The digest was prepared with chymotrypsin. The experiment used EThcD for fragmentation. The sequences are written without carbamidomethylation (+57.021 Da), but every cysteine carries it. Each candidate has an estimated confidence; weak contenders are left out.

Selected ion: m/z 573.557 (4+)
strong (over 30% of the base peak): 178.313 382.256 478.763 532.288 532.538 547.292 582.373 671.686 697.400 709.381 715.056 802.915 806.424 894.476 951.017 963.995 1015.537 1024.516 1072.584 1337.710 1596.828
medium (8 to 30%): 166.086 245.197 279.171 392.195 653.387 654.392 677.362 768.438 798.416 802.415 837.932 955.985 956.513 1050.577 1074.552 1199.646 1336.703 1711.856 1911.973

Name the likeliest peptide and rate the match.
KVHISDASTHQPVADALIEIF
Confidence in the match: confident

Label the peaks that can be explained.
166.086 = y1 | 245.197 = c2 | 279.171 = y2 | 382.256 = c3 | 392.195 = z3 | 478.763 = c9 2+ | 547.292 = c10 2+ | 582.373 = c5 | 671.686 = b19 3+ | 677.362 = c19 3+ | 697.400 = c6 | 709.381 = c13 2+ | 715.056 = c20 3+ | 768.438 = c7 | 798.416 = z15 2+ | 802.415 = c15 2+ | 802.915 = c15 2+ isotope | 806.424 = y15 2+ | 837.932 = c16 2+ | 894.476 = c17 2+ | 951.017 = c18 2+ | 955.985 = z18 2+ | 956.513 = c9 | 963.995 = y18 2+ | 1015.537 = c19 2+ | 1024.516 = z19 2+ | 1199.646 = z11 | 1336.703 = z12 | 1337.710 = z12+H | 1596.828 = z15+H | 1711.856 = z16+H | 1911.973 = z18+H

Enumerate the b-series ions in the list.
b19.

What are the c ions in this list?
c2, c3, c5, c6, c7, c9, c10, c13, c15, c16, c17, c18, c19 and c20.